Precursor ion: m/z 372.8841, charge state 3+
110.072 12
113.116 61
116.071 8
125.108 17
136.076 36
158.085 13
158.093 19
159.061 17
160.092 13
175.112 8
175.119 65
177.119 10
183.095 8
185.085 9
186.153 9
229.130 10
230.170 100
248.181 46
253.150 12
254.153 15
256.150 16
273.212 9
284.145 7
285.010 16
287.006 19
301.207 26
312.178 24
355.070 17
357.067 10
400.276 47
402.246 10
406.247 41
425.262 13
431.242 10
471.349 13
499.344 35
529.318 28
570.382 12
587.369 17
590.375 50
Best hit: [+229.1629]-AVEYIHR
ID confidence: 99%
Next best: none close
Modified residues: a TMT 6/10/11-plex tag on the N-terminus | Molecular formula: C48[13C]4H82N13[15N]O13 | Precursor mass error: +1.3 ppm | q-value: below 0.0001 | From protein: Phycobiliprotein ApcE (apcE, P28035) | Position in protein: 607-613 | Protein's organism: Synechococcus sp. | Neutral mass: 1115.630 Da | Residues whose order the peaks leave open: none
Fragment matches:
110.072 12 imm H
113.116 61 ?
116.071 8 ?
125.108 17 ?
136.076 36 imm Y
158.085 13 ?
158.093 19 y1-NH3
159.061 17 ?
160.092 13 ?
175.112 8 ?
175.119 65 y1
177.119 10 ?
183.095 8 ?
185.085 9 ?
186.153 9 ?
229.130 10 ?
230.170 100 tag ion
248.181 46 ?
253.150 12 ?
254.153 15 ?
256.150 16 ?
273.212 9 a1
284.145 7 ?
285.010 16 ?
287.006 19 ?
301.207 26 b1
312.178 24 y2
355.070 17 ?
357.067 10 ?
400.276 47 b2
402.246 10 ?
406.247 41 ?
425.262 13 y3
431.242 10 ?
471.349 13 ?
499.344 35 ?
529.318 28 b3
570.382 12 ?
587.369 17 ?
590.375 50 ?

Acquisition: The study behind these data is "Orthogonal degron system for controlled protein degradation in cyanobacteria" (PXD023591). The origin of the sample is Synechococcus elongatus PCC 7942 = FACHB-805. Protease: trypsin.